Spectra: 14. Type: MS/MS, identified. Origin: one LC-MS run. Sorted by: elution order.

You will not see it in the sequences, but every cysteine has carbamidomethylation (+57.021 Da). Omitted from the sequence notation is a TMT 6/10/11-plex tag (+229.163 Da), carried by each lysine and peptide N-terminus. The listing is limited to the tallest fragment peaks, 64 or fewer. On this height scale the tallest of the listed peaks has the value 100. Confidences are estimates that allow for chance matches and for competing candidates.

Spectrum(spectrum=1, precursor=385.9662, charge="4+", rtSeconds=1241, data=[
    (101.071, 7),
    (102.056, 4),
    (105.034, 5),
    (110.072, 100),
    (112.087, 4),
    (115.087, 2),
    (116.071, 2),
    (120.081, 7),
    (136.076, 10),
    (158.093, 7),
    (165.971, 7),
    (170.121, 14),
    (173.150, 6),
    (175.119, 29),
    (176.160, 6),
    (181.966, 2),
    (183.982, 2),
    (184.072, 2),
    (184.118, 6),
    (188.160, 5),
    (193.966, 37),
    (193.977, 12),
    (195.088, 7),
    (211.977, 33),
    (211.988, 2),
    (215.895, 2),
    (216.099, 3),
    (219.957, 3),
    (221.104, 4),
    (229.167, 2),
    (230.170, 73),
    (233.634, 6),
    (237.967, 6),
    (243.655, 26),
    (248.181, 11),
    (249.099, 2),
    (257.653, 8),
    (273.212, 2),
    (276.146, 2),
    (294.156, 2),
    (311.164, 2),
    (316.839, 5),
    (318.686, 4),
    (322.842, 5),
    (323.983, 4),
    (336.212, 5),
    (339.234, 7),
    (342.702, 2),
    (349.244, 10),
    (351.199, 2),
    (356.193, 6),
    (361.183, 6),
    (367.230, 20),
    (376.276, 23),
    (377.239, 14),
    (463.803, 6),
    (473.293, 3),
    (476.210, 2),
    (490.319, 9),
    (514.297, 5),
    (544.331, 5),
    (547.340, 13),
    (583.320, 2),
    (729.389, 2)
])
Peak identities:
376.276: y1+ +K
490.319: y2+ +N
547.340: y3+ +G
342.702: y4++ +H
377.239: b1+ +F
514.297: b2+ +H
257.653: b2++
729.389: b4+ +SQ
473.293: y2-NH3+
583.320: b3-H2O+
356.193: b4-H2O++
349.244: a1+
101.071: immonium Q
110.072: immonium H
120.081: immonium F
230.170: cleaved tag
Matches: {"FHSQQHGNK": "99%"}
Mods: only the fixed ones
Elemental formula: C62[13C]8H107N19[15N]2O18
Species: Mus musculus

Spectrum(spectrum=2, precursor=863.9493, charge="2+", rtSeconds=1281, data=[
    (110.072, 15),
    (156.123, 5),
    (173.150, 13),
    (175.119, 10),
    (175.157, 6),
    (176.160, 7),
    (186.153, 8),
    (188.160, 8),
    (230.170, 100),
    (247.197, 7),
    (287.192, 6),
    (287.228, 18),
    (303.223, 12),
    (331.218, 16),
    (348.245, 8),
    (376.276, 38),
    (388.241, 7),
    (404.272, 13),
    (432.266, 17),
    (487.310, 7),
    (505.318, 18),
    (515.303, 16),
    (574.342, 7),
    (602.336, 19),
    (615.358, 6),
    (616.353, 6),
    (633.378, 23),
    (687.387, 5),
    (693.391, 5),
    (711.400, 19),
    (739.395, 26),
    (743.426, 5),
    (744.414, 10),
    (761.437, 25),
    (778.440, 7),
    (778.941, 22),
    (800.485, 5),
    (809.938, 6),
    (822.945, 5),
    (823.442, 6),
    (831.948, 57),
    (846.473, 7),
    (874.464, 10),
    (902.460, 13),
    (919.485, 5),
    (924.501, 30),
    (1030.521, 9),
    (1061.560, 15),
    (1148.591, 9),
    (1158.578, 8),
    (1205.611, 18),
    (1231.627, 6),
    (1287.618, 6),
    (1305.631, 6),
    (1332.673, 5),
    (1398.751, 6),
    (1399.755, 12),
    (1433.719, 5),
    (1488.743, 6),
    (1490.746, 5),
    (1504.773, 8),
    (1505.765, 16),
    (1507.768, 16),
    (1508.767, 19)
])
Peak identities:
376.276: y1+ +K
505.318: y2+ +E
633.378: y3+ +Q
761.437: y4+ +Q
924.501: y5+ +Y
1061.560: y6+ +H
1148.591: y7+ +S
331.218: b1+ +T
432.266: b2+ +T
487.310: y2-H2O+
616.353: y3-NH3+
743.426: y4-H2O+
744.414: y4-NH3+
1231.627: y8-CH4SO+
1332.673: y9-CH4SO+
515.303: b3-CH4SO+
602.336: b4-CH4SO+
739.395: b5-CH4SO+
902.460: b6-CH4SO+
1030.521: b7-CH4SO+
1158.578: b8-CH4SO+
1287.618: b9-CH4SO+
303.223: a1+
404.272: a2+
831.948: p-CH4SO++
110.072: immonium H
230.170: cleaved tag
Matches: {"TTM[+15.9949]SHYQQEK": "99%"}
Mods: oxidation on M3
Elemental formula: C68[13C]8H121N17[15N]2O24S
Species: Mus musculus

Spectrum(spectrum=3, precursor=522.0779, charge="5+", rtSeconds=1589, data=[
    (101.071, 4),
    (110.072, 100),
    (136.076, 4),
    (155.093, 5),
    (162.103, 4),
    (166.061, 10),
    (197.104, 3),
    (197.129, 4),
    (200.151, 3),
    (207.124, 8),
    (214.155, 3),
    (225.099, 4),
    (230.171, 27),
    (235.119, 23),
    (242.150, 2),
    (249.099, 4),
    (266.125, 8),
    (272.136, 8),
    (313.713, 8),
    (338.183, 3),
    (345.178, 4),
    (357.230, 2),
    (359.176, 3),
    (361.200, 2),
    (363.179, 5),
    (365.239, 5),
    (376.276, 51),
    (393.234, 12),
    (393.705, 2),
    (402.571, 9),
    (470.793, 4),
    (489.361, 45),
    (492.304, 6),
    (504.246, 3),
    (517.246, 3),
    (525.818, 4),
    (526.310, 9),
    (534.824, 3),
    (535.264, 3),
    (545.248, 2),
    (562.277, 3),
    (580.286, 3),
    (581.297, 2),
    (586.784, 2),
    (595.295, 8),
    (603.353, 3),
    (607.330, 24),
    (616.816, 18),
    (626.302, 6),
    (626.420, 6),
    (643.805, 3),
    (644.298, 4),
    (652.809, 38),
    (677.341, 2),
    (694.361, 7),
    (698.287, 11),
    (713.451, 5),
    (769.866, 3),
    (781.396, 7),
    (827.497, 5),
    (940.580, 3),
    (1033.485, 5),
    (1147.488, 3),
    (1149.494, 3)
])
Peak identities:
376.276: y1+ +K
489.361: y2+ +L
626.420: y3+ +H
313.713: y3++
713.451: y4+ +S
357.230: y4++
827.497: y5+ +N
940.580: y6+ +L
470.793: y6++
534.824: y7++ +Q
603.353: y8++ +H
402.571: y8+++
393.234: b1+ +Y
492.304: b2+ +V
607.330: b3+ +D
694.361: b4+ +S
781.396: b5+ +S
1033.485: b7+ +HD
517.246: b7++
595.295: b8++ +R
652.809: b9++ +D
769.866: b11++ +PH
525.818: y7-H2O++
526.310: y7-NH3++
586.784: b8-NH3++
643.805: b9-H2O++
644.298: b9-NH3++
365.239: a1+
197.104: internal SH-CO
207.124: internal PH-CO
214.155: internal QL-CO
225.099: internal SH
235.119: internal PH
242.150: internal QL
266.125: internal HQ
272.136: internal DR
338.183: internal SHL
363.179: internal PHQ
677.341: internal PHQLNS
101.071: immonium Q
110.072: immonium H
136.076: immonium Y
230.171: cleaved tag
Matches: {"YVDSSHDRDPHQLNSHLK": "99%"}
Mods: only the fixed ones
Elemental formula: C107[13C]8H178N32[15N]2O35

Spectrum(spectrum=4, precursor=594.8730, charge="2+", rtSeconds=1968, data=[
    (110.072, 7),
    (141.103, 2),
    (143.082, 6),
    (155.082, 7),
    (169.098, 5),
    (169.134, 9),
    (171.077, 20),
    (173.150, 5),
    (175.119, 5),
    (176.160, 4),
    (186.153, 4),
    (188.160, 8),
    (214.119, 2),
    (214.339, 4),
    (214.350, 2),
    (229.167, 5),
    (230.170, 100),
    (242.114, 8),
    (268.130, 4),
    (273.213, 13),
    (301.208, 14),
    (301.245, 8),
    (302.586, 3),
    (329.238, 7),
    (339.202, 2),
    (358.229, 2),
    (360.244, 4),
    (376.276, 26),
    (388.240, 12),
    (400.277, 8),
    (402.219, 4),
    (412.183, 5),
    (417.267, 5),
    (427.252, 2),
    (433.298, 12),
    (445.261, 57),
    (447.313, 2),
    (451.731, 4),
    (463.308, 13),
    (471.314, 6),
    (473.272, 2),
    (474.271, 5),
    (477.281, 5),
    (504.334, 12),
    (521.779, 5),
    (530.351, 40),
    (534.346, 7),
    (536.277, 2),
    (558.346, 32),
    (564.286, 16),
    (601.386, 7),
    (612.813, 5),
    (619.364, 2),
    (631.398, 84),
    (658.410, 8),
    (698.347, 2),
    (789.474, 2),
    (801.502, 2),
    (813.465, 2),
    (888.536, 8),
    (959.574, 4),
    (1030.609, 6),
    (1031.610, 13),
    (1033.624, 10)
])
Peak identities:
376.276: y1+ +K
463.308: y2+ +S
534.346: y3+ +A
631.398: y4+ +P
801.502: y6+ +GI
888.536: y7+ +S
301.208: b1+ +A
388.240: b2+ +S
445.261: b3+ +G
558.346: b4+ +I
813.465: b7+ +PAS
427.252: b3-H2O+
273.213: a1+
360.244: a2+
417.267: a3+
530.351: a4+
141.103: internal PA-CO
169.098: internal PA
339.202: internal GIPA
230.170: cleaved tag
Matches: {"ASGIPASK": "99%"}
Mods: only the fixed ones
Elemental formula: C47[13C]8H95N11[15N]2O15
Species: Mus musculus

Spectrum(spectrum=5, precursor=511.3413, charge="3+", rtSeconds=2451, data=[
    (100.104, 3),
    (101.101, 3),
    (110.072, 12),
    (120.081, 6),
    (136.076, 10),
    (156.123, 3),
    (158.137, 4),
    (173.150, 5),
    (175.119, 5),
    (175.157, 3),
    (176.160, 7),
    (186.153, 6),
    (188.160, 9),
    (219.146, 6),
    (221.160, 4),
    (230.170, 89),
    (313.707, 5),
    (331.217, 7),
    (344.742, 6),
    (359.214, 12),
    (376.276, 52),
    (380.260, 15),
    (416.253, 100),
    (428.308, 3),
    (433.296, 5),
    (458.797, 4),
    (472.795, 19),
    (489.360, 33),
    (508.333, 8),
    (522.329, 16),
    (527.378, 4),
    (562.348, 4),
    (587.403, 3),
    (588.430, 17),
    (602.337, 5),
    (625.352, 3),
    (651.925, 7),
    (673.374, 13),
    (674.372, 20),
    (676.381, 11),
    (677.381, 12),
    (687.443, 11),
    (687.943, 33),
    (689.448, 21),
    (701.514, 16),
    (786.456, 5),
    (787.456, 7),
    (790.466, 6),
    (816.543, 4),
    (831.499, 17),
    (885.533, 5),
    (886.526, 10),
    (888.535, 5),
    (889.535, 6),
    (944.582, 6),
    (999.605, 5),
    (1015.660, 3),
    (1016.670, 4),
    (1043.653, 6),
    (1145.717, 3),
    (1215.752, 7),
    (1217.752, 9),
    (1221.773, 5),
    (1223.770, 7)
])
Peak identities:
376.276: y1+ +K
489.360: y2+ +I
588.430: y3+ +V
701.514: y4+ +I
816.543: y5+ +D
587.403: y6++ +K
359.214: b1+ +E
831.499: b3+ +KD
416.253: b3++
944.582: b4+ +I
472.795: b4++
1043.653: b5+ +V
522.329: b5++
331.217: a1+
1015.660: a5+
230.170: cleaved tag
1016.670: a5+ M+1
Matches: {"EKDIVIK": "99%"}
Mods: only the fixed ones
Elemental formula: C62[13C]12H129N12[15N]3O18
Species: Mus musculus

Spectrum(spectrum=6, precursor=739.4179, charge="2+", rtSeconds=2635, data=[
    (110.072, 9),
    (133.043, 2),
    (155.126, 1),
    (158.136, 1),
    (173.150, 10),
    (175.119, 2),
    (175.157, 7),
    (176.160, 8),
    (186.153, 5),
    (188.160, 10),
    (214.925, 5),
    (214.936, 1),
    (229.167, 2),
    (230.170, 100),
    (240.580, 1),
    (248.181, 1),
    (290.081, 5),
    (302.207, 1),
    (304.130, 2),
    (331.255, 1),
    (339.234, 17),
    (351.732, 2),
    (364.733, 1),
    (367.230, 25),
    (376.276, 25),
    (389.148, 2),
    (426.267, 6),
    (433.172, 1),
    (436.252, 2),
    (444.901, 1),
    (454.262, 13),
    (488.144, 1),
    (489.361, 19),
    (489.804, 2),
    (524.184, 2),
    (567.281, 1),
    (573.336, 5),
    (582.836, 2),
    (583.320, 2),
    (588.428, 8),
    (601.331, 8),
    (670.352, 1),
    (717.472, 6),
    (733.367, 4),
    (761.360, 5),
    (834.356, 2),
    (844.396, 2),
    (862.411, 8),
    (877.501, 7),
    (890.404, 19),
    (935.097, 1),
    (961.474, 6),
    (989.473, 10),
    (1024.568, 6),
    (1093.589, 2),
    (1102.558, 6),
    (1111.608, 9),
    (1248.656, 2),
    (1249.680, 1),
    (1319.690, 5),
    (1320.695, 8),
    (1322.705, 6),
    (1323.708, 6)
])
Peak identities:
376.276: y1+ +K
489.361: y2+ +L
588.428: y3+ +V
717.472: y4+ +E
877.501: y5+ +C
1024.568: y6+ +F
1111.608: y7+ +S
367.230: b1+ +H
454.262: b2+ +S
601.331: b3+ +F
761.360: b4+ +C
890.404: b5+ +E
989.473: b6+ +V
1102.558: b7+ +L
1093.589: y7-H2O+
436.252: b2-H2O+
583.320: b3-H2O+
339.234: a1+
426.267: a2+
573.336: a3+
733.367: a4+
862.411: a5+
961.474: a6+
290.081: internal CE
389.148: internal CEV
524.184: internal SFCE
110.072: immonium H
133.043: immonium C(cam)
230.170: cleaved tag
Matches: {"HSFCEVLK": "99%"}
Mods: only the fixed ones
Elemental formula: C61[13C]8H110N14[15N]2O17S
Species: Mus musculus

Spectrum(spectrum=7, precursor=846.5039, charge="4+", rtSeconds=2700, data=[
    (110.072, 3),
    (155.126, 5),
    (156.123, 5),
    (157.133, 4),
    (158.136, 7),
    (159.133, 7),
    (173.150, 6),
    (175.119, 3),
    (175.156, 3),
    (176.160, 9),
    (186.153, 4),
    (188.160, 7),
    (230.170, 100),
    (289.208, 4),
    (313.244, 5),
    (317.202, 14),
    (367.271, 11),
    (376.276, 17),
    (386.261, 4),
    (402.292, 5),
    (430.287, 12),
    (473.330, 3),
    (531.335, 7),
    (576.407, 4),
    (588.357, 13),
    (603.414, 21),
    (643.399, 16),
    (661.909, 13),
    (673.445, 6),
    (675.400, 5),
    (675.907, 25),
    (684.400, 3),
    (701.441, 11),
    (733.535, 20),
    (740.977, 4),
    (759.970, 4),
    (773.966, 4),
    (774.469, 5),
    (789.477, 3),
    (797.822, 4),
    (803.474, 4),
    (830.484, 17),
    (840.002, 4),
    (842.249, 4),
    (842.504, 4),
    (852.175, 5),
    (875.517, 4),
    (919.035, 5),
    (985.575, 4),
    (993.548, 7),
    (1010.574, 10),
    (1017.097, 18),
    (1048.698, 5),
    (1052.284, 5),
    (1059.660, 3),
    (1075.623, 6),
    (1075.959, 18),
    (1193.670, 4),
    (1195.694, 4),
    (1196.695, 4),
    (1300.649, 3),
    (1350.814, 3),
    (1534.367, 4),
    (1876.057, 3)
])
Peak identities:
376.276: y1+ +K
733.535: y2+ +K
367.271: y2++
603.414: y4++ +KD
789.477: y8++
840.002: y9++ +T
875.517: y10++ +A
919.035: y11++ +S
1017.097: y13++ +PV
317.202: b1+ +S
430.287: b2+ +L
531.335: b3+ +T
588.357: b4+ +G
701.441: b5+ +I
830.484: b6+ +E
993.548: b7+ +Y
1350.814: b8+ +K
675.907: b8++
773.966: b10++ +PV
289.208: a1+
402.292: a2+
673.445: a5+
842.249: p-NH3++++
230.170: cleaved tag
774.469: b10++ M+1
842.504: p-NH3++++ M+1
Matches: {"SLTGIEYKPVSATGAEDKDKK": "99%"}
Mods: only the fixed ones
Elemental formula: C137[13C]20H261N30[15N]5O45
Species: Mus musculus

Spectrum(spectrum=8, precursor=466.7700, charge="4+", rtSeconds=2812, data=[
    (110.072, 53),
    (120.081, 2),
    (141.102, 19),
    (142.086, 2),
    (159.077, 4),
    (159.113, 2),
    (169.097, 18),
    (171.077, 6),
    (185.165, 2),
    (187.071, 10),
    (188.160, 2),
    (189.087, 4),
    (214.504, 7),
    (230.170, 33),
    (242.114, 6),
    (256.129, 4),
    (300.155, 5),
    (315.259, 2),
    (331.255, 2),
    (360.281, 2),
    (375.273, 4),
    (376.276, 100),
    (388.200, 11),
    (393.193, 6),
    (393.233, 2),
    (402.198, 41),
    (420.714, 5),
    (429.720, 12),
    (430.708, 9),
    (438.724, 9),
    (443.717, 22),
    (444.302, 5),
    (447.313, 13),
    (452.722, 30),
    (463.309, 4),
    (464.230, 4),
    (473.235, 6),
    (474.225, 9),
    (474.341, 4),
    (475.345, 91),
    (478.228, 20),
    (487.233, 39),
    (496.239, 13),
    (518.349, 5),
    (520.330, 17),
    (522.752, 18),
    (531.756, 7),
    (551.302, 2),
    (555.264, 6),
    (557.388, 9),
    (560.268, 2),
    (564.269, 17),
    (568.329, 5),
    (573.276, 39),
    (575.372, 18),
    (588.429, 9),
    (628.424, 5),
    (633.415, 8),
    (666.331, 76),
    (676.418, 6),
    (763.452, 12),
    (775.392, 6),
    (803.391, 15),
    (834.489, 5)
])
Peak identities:
376.276: y1+ +K
475.345: y2+ +V
588.429: y3+ +I
393.233: b1+ +Y
551.302: b3+ +GT
666.331: b4+ +D
803.391: b5+ +H
402.198: b5++
452.722: b6++ +T
496.239: b7++ +S
531.756: b8++ +A
393.193: b5-H2O++
443.717: b6-H2O++
487.233: b7-H2O++
522.752: b8-H2O++
573.276: b9-H2O++
775.392: a5+
159.077: internal GT
171.077: internal TS-H2O
189.087: internal TS
110.072: immonium H
230.170: cleaved tag
Matches: {"YGTDHTSATLIVK": "99%"}
Mods: only the fixed ones
Elemental formula: C78[13C]8H140N18[15N]2O25
Species: Mus musculus

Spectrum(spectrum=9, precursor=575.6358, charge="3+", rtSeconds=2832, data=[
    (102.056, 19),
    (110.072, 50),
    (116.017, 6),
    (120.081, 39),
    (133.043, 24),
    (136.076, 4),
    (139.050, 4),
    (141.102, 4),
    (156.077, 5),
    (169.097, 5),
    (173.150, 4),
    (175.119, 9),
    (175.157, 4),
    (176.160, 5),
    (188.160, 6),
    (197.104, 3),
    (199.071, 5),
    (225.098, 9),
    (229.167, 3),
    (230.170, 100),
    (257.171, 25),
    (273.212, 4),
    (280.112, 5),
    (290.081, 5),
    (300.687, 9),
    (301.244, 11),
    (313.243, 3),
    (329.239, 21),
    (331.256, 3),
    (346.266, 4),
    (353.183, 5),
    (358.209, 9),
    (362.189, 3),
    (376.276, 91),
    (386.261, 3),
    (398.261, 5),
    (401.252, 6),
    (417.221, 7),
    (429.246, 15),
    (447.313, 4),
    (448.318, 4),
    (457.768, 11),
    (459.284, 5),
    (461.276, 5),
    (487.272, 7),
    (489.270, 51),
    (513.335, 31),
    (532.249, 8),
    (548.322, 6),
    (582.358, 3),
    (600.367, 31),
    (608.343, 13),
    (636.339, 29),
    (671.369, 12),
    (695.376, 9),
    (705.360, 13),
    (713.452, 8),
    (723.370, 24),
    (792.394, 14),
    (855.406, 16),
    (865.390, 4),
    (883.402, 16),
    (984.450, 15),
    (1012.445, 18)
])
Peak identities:
376.276: y1+ +K
513.335: y2+ +H
257.171: y2++
600.367: y3+ +S
300.687: y3++
713.452: y4+ +L
329.239: b1+ +V
489.270: b2+ +C
636.339: b3+ +F
723.370: b4+ +S
883.402: b5+ +C
1012.445: b6+ +E
582.358: y3-H2O+
705.360: b4-H2O+
865.390: b5-H2O+
301.244: a1+
461.276: a2+
608.343: a3+
695.376: a4+
855.406: a5+
984.450: a6+
197.104: internal SH-CO
225.098: internal SH
290.081: internal CE
102.056: immonium E
110.072: immonium H
120.081: immonium F
133.043: immonium C(cam)
230.170: cleaved tag
Matches: {"VCFSCELSHK": "99%"}
Mods: only the fixed ones
Elemental formula: C69[13C]8H123N17[15N]2O21S2
Species: Mus musculus

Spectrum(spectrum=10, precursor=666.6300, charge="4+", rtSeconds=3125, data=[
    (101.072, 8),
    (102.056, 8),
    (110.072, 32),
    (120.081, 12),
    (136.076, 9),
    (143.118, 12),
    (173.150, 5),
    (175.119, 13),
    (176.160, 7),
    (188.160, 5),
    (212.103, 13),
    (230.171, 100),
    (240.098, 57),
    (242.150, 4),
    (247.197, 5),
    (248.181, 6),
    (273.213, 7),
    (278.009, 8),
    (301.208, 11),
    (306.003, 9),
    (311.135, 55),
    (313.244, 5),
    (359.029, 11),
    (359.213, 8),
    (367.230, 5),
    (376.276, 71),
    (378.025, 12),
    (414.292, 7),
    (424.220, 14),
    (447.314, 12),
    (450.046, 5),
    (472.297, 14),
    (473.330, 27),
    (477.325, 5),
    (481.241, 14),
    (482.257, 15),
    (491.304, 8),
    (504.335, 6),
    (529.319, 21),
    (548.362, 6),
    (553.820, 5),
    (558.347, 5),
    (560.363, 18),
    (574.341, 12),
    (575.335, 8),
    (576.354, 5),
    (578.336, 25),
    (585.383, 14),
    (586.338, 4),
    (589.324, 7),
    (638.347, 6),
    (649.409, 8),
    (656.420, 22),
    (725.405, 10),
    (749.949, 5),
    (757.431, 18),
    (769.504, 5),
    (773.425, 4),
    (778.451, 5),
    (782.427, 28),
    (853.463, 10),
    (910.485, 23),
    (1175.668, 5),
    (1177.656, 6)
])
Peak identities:
376.276: y1+ +K
447.314: y2+ +A
548.362: y3+ +T
649.409: y4+ +T
778.451: y5+ +E
359.213: b1+ +E
472.297: b2+ +L
585.383: b3+ +I
656.420: b4+ +A
769.504: b5+ +L
749.949: b9++
101.072: immonium Q
102.056: immonium E
110.072: immonium H
136.076: immonium Y
230.171: cleaved tag
Matches: {"ELIALQEDKHSYETTAK": "99%"}
Mods: only the fixed ones
Elemental formula: C110[13C]12H198N25[15N]3O37
Species: Mus musculus

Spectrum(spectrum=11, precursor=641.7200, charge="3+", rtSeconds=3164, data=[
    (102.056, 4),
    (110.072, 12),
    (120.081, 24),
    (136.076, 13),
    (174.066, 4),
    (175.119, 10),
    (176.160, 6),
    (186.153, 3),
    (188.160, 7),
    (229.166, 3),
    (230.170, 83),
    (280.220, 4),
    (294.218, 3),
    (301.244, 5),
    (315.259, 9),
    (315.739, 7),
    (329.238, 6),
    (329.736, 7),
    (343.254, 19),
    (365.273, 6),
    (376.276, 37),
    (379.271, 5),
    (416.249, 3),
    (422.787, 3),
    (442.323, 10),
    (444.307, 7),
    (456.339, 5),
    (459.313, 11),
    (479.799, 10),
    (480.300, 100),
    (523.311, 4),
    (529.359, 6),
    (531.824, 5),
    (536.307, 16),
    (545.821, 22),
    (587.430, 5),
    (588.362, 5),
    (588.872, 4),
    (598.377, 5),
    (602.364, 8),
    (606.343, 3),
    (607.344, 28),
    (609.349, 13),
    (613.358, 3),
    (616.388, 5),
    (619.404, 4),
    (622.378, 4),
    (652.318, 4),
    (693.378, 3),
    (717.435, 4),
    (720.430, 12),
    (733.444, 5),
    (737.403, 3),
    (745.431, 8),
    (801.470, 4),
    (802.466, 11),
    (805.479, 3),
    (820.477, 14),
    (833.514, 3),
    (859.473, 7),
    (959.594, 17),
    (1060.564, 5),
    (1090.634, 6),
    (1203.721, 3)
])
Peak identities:
376.276: y1+ +K
536.307: y2+ +C
607.344: y3+ +A
720.430: y4+ +I
833.514: y5+ +L
587.430: b1+ +K
294.218: b1++
329.736: b2++ +A
379.271: b3++ +V
422.787: b4++ +S
959.594: b5+ +D
480.300: b5++
1090.634: b6+ +M
545.821: b6++
1203.721: b7+ +L
602.364: b7++
230.170: cleaved tag
Matches: {"KAVSDMLIACK": "99%"}
Mods: only the fixed ones
Elemental formula: C76[13C]12H154N17[15N]3O22S2
Species: Mus musculus

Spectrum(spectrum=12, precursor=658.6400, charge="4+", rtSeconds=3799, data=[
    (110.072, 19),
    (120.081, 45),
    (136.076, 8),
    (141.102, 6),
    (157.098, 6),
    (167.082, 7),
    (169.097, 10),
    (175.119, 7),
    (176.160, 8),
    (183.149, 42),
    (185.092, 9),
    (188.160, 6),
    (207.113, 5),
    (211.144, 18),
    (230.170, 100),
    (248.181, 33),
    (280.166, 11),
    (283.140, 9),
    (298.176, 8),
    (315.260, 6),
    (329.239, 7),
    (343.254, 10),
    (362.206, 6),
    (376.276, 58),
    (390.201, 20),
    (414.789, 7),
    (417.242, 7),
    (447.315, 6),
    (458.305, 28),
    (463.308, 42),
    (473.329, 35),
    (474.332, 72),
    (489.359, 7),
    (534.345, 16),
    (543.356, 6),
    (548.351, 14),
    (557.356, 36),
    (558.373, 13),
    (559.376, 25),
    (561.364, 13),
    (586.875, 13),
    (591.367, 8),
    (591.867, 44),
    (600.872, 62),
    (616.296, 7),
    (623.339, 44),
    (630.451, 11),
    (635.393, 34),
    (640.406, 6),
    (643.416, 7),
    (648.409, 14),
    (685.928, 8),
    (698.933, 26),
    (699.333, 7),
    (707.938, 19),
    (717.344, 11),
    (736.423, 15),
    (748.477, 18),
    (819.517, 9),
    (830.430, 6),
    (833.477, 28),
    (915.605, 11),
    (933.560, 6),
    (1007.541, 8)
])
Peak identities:
376.276: y1+ +K
463.308: y2+ +S
623.339: y3+ +C
736.423: y4+ +L
833.477: y5+ +P
417.242: y5++
1007.541: y7+ +SS
414.789: b4++
915.605: b5+ +S
458.305: b5++
557.356: b7++ +PT
600.872: b8++ +S
707.938: b10++ +IT
548.351: b7-H2O++
591.867: b8-H2O++
648.409: b9-H2O++
698.933: b10-H2O++
280.166: internal PIS-H2O
298.176: internal PIS
230.170: cleaved tag
Matches: {"KGLASPTSITPISSPLCSK": "99%"}
Mods: only the fixed ones
Elemental formula: C108[13C]12H206N25[15N]3O34S
Species: Mus musculus

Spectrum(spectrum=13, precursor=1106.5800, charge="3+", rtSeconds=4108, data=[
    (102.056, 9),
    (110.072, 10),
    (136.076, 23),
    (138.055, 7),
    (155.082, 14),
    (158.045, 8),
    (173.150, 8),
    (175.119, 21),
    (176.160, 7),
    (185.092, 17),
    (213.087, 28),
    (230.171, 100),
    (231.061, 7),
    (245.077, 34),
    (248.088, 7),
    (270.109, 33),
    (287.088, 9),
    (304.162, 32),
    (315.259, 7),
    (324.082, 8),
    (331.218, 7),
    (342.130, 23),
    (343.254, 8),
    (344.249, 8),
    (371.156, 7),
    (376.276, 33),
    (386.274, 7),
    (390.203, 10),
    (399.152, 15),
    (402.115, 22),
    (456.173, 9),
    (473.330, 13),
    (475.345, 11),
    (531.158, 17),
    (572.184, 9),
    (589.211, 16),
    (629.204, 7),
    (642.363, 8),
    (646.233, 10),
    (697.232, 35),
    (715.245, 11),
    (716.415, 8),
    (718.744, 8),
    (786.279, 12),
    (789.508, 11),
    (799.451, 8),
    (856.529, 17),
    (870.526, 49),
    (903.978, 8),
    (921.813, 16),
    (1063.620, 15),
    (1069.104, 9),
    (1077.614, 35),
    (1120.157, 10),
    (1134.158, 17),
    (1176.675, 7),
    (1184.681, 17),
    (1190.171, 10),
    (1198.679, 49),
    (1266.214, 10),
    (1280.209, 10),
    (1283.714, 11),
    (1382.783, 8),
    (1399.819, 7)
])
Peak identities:
248.088: y2+ +ND
589.211: y5+ +PDE
646.233: y6+ +G
386.274: b1+ +R
1283.714: b9+
642.363: b9++
1382.783: b10+ +V
870.526: b11++ +K
1077.614: b15++
1134.158: b16++ +L
1198.679: b17++ +E
1280.209: b18++ +Y
231.061: y2-NH3+
572.184: y5-NH3+
629.204: y6-NH3+
1069.104: b15-NH3++
1190.171: b17-NH3++
270.109: internal GPD
342.130: internal PDE
399.152: internal GPDE
456.173: internal PDEN
102.056: immonium E
136.076: immonium Y
230.171: cleaved tag
Matches: {"RTPSLLEQEVKPSTELEYLGPDEND": "90%"}
Mods: only the fixed ones
Elemental formula: C139[13C]8H235N33[15N]2O51
Species: Mus musculus

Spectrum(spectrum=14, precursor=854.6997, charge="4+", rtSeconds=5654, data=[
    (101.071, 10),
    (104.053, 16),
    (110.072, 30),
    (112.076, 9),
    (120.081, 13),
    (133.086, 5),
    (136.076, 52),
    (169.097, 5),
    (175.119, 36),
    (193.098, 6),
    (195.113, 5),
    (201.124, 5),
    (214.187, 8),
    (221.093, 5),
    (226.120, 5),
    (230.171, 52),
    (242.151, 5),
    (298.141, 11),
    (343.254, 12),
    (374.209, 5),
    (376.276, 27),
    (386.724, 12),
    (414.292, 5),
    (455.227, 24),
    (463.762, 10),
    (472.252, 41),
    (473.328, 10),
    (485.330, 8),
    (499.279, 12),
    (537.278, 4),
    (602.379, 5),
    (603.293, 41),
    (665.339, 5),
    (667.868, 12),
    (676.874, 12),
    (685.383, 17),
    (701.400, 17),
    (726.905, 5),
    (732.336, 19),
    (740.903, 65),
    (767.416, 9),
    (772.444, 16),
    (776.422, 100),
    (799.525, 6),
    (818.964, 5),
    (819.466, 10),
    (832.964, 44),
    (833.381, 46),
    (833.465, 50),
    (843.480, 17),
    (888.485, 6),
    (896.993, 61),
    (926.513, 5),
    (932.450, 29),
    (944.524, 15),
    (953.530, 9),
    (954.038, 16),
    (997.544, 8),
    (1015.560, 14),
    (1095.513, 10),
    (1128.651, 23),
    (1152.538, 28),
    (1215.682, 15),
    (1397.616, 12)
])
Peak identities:
175.119: y1+ +R
472.252: y4+ +PAE
603.293: y5+ +M
732.336: y6+ +E
833.381: y7+ +T
932.450: y8+ +V
1095.513: y9+ +Y
1152.538: y10+ +G
1397.616: y13+ +GGM
343.254: b1+ +L
414.292: b2+ +A
485.330: b3+ +A
701.400: b5+ +SE
772.444: b6+ +A
843.480: b7+ +A
944.524: b8+ +T
1015.560: b9+ +A
1128.651: b10+ +I
1215.682: b11+ +S
676.874: b12++ +H
740.903: b13++ +Q
776.422: b14++ +A
832.964: b15++ +I
896.993: b16++ +Q
953.530: b17++ +I
455.227: y4-NH3+
926.513: b8-H2O+
997.544: b9-H2O+
667.868: b12-H2O++
767.416: b14-H2O++
888.485: b16-NH3++
169.097: internal PA
193.098: internal GY-CO
201.124: internal IS
221.093: internal GY
242.151: internal IQ
298.141: internal PAE
101.071: immonium Q
104.053: immonium M
110.072: immonium H
136.076: immonium Y
230.171: cleaved tag
833.465: b15++ M+1
954.038: b17++ M+1
Matches: {"LAASEAATAISHQAIQILGGMGYVTEMPAER": "99%"}
Mods: only the fixed ones
Elemental formula: C145[13C]4H244N39[15N]O47S2
Species: Mus musculus

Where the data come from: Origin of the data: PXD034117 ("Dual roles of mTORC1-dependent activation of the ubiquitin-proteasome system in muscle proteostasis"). This one is from Mus musculus. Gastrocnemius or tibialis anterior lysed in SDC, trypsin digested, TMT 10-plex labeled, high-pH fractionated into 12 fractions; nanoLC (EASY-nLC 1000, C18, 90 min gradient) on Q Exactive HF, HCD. The peptides result from digestion with trypsin. MS instrument: Q Exactive HF.